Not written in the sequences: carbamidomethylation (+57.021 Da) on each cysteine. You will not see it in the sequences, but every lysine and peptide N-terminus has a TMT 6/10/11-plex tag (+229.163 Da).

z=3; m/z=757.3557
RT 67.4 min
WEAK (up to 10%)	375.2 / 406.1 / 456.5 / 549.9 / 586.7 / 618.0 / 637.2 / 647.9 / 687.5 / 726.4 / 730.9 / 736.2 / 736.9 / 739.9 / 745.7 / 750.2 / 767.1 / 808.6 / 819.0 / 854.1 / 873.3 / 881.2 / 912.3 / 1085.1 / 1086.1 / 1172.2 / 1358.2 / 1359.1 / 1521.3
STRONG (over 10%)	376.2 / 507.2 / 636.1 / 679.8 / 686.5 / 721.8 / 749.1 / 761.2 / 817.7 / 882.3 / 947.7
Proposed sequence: ECTFSCASGEYLEMK
Conf.: almost certain, 99%
Molecular formula: C91[13C]8H154N20[15N]2O32S3 | Mass error: -0.8 ppm | Share of listed intensity explained: 85% | Cleavages seen: 9 of 14 | Precursor neutral mass: 2269.045 Da | Residues whose order the peaks leave open: E1-F4, C6-A7, G9-E10
Peak identities: 375.2 [y4++]; 376.2 [y1+]; 456.5 [y5++]; 507.2 [y2+]; 549.9 [y7++]; 586.7 [b8++]; 618.0 [y3-H2O+]; 636.1 [y3+]; 637.2 [y3+ isotope]; 679.8 [b10++]; 749.1 [y4+]; 750.2 [y4+ isotope]; 761.2 [b11++]; 767.1 [b4+]; 808.6 [b12-H2O++]; 817.7 [b12++]; 854.1 [b5+]; 873.3 [b13-H2O++]; 882.3 [b13++]; 912.3 [y5+]; 947.7 [b14++]; 1085.1 [b7+]; 1086.1 [b7+ isotope]; 1172.2 [b8+]; 1358.2 [b10+]; 1359.1 [b10+ isotope]; 1521.3 [b11+]

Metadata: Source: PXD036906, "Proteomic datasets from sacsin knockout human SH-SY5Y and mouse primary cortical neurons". Material from Mus musculus was analysed. Proteins were digested with trypsin. The experiment used CID for fragmentation. The fragment scans are low resolution (about ±0.5 m/z).